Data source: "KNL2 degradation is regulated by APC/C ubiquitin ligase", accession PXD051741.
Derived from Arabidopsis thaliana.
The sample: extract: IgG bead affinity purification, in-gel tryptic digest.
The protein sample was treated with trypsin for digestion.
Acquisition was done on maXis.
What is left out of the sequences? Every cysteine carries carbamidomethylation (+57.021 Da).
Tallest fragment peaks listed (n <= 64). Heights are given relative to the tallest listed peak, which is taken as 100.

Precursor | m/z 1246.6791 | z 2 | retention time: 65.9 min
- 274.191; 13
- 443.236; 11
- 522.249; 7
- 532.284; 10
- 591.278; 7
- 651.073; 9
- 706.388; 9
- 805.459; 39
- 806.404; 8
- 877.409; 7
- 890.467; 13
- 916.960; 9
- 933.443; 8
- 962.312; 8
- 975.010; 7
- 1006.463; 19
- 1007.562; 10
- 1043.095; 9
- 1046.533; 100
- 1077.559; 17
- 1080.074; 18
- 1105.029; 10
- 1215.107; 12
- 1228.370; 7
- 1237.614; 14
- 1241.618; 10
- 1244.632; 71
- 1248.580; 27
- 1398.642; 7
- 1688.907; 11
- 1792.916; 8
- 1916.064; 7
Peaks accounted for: 274.191 y2 +VR, 591.278 y5 +SDD, 877.409 y8 +ASQ, 706.388 b7, 805.459 b8 +V
Putative peptide: VVIEHGAVPIFVQLLASQSDDVR (0.60) or none of these (0.40)
Observed mass: 2491.344 Da